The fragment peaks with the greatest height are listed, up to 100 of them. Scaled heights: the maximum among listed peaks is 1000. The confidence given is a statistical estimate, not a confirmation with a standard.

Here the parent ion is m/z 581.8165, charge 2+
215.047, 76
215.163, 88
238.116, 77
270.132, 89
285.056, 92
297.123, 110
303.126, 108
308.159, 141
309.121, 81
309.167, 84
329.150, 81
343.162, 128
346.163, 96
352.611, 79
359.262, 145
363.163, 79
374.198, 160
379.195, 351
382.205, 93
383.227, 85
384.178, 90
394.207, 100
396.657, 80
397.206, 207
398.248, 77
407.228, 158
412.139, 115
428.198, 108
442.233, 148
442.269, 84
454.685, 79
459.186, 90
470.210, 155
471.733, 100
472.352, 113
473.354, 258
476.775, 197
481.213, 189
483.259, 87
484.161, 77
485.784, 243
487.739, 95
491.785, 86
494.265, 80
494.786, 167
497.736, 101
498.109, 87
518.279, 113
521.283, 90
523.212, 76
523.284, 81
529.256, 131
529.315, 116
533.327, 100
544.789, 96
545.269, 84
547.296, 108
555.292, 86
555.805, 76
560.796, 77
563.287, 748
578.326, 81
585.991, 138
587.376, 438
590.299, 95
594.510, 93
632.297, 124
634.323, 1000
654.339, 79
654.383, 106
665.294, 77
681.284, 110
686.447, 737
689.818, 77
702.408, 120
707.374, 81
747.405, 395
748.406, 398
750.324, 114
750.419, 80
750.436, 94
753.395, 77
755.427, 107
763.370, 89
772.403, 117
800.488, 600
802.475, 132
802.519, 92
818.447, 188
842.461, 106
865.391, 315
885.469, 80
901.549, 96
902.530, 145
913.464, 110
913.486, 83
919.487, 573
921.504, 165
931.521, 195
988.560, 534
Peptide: SSSTNVDLLVK
Match confidence: 99%
Modifications: none
Formula: C49H87N13O19
Calculated monoisotopic mass: 1161.6241 Da
Intensity explained: 21%
Cleavages seen: 7 of 10
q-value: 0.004
From protein: Protein SAAL1 (SAAL1, Q96ER3)
Taxon: Homo sapiens
Precursor neutral mass: 1161.618 Da
Annotated peaks: 359.262 -> y3+ +LVK; 472.352 -> y4+ +L; 587.376 -> y5+ +D; 686.447 -> y6+ +V; 800.488 -> y7+ +N; 901.549 -> y8+ +T; 988.560 -> y9+ +S; 494.786 -> y9++; 442.269 -> y8-H2O++; 485.784 -> y9-H2O++; 459.186 -> b5-H2O+

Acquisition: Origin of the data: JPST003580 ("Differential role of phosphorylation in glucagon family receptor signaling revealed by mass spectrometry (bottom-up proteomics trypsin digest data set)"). organism=Homo sapiens. Recorded for this sample: strain: FreeStyle 293-F; material: cells; treatment: glucagon (1-29); dose: 1 µM; time: 10 min. Enzymatic digestion was performed using trypsin.